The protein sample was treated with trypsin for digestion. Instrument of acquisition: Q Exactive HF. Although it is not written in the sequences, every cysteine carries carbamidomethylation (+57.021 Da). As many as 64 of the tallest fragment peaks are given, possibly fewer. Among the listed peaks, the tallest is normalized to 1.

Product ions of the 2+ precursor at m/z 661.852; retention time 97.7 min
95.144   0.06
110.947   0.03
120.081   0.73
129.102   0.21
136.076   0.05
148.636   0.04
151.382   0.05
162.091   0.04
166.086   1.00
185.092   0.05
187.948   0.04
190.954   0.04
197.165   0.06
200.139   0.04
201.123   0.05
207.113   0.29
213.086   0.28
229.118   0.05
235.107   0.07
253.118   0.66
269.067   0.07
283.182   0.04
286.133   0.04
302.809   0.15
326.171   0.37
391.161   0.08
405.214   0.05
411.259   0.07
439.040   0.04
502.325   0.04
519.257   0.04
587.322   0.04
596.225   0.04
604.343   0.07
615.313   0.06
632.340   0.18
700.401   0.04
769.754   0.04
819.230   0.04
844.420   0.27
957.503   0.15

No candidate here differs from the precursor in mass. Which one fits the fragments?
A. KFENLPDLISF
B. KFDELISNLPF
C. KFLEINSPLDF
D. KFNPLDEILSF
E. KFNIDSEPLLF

Which one? A, KFENLPDLISF.

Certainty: secure
What each peak is: y1 at 166.086; y2 at 253.118; b3 at 405.214; b4 at 519.257; b5 at 632.340; b7 at 844.420; b8 at 957.503; y2-H2O at 235.107; b5-NH3 at 615.313; a5 at 604.343; PD-CO internal at 185.092; IS internal at 201.123; PD internal at 213.086; DL internal at 229.118; LPD internal at 326.171; FEN internal at 391.161; imm(F) at 120.081